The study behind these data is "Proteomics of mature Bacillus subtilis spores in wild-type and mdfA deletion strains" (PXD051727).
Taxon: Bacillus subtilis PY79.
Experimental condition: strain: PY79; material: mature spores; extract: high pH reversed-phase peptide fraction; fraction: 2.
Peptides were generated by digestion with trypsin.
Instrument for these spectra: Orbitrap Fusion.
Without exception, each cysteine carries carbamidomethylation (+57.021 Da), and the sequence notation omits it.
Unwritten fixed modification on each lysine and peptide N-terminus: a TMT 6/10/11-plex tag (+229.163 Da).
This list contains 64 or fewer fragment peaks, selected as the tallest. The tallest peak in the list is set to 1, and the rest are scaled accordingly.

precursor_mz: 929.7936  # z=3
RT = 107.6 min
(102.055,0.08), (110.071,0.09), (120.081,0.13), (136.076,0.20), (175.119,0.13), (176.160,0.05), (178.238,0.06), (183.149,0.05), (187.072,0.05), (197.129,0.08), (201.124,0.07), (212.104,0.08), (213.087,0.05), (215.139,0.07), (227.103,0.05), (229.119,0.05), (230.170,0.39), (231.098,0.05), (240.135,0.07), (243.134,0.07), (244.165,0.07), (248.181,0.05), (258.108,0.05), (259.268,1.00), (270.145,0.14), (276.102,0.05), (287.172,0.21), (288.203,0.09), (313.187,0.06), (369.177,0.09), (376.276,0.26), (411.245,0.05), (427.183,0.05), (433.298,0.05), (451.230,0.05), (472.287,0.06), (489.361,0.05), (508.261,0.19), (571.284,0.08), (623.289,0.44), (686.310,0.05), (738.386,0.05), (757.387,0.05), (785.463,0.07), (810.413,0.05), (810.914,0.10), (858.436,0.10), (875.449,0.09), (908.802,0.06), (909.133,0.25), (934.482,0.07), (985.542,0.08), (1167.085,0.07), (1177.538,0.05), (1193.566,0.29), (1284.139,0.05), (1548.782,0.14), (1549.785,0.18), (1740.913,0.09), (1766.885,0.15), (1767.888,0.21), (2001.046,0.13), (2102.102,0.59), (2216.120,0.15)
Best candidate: YN[Deamidated]DIREGDILEAFVM[Oxidation]QEIERT (likely)
Labelled peaks: y1-H2O = 102.06, imm. F = 120.08, imm. Y = 136.08, whole tag = 230.17, b2 = 508.26, b3 = 623.29, y6-H2O = 757.39, b12++ = 810.41, y7-CH4SO = 858.44, b5-NH3 = 875.45, b8 = 1193.57, b11 = 1548.78, b11 isotope = 1549.79, b13 = 1766.89, b13 isotope = 1767.89, y19-CH4SO = 2216.12